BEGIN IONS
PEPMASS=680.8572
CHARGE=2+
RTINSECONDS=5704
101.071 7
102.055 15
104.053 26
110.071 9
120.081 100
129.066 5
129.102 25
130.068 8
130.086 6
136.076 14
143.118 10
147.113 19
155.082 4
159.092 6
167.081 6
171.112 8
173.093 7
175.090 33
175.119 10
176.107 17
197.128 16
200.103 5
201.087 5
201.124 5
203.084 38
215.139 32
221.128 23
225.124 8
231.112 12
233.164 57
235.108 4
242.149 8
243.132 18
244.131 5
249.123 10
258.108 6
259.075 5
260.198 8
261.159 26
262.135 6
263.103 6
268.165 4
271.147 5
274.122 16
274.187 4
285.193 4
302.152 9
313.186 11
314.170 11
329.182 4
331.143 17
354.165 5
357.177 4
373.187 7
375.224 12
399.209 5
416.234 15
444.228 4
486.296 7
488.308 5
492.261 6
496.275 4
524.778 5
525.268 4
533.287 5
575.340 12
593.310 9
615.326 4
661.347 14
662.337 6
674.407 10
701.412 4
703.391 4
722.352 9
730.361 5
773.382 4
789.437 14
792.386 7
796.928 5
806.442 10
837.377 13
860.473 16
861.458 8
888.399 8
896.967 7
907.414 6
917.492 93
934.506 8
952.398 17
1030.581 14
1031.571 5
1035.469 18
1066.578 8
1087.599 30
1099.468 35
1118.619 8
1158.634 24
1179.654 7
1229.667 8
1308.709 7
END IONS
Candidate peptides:
  MAAGLGADVSILDK [99%]
Modifications: none | Theoretical neutral mass: 1359.7068 Da | Matched intensity: 37% | Bonds covered: 12 of 13 | Order not fixed by the main ion series: L12-D13
Fragment assignments: 104.053 Imm-M, 129.102 y1-H2O, 130.086 y1-NH3, 147.113 y1, 175.090 a2, 200.103 int AAG, 203.084 b2, 242.149 int AGL, 244.131 y2-H2O, 274.122 b3, 313.186 int AAGL, 331.143 b4, 357.177 int LGAD, 375.224 y3, 416.234 a5, 444.228 b5, 488.308 y4, 575.340 y5, 674.407 y6, 789.437 y7, 860.473 y8, 917.492 y9, 1030.581 y10, 1087.599 y11, 1158.634 y12, 1229.667 y13
Probably co-isolated: FLFDDETAM[+15.9949]VR (2+), giving 175.119 y1, 261.159 b2, 274.187 y2, 492.261 y4, 593.310 y5, 722.352 y6, 837.377 y7, 952.398 y8, 1099.468 y9

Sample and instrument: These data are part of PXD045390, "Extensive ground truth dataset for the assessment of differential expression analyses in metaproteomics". Digested with trypsin. Tandem mass spectra were obtained on Orbitrap Exploris 480 by means of HCD fragmentation.